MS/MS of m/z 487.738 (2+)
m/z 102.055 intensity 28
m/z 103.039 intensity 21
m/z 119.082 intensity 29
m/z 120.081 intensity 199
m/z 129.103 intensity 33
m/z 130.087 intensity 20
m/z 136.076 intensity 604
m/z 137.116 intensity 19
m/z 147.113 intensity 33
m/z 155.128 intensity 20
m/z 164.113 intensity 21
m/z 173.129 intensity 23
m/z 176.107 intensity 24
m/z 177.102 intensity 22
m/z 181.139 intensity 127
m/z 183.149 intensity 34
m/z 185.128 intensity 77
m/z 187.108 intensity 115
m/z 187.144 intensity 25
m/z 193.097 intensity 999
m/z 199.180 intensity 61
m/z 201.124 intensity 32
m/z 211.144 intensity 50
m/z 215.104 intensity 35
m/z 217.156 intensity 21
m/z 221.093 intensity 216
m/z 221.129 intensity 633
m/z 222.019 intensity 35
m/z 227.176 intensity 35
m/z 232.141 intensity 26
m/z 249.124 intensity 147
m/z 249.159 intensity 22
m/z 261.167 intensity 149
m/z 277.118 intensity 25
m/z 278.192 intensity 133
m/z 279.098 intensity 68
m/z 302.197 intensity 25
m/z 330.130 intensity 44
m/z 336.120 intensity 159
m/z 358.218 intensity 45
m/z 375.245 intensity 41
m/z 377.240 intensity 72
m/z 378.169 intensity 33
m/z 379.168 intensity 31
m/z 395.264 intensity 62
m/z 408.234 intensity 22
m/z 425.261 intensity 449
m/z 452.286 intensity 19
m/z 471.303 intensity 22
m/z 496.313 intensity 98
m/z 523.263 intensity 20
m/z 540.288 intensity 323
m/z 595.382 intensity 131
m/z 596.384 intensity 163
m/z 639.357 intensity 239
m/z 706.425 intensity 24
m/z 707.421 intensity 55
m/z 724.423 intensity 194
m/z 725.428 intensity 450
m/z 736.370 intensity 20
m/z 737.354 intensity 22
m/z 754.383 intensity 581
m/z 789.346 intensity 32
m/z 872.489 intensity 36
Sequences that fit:
* GYDVDFPR(+6)	almost certain, 99%
Formula: C38[13C]6H61N11O14 | Explained intensity: 60% | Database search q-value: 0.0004 | Neutral mass: 973.461 Da
Peak assignments: 120.081 (imm(F)); 136.076 (imm(Y)); 164.113 (y1-NH3); 181.139 (y1); 187.108 (DV-CO internal); 193.097 (a2); 215.104 (DV internal); 221.093 (b2); 261.167 (y2-NH3); 278.192 (y2); 279.098 (YD internal); 330.130 (DVD internal); 336.120 (b3); 378.169 (YDV internal); 408.234 (y3-NH3); 425.261 (y3); 523.263 (y4-NH3); 540.288 (y4); 639.357 (y5); 736.370 (y6-H2O); 737.354 (y6-NH3); 754.383 (y6)

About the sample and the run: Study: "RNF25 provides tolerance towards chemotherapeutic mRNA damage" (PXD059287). Species: Homo sapiens. The sample: strain: HAP1; material: cells; dose: 5 µM; time: 4 hours; extract: diGly (ubiquitin remnant) peptide enrichment. The proteins were cleaved with trypsin. MS/MS on Q Exactive Plus, fragmentation by HCD.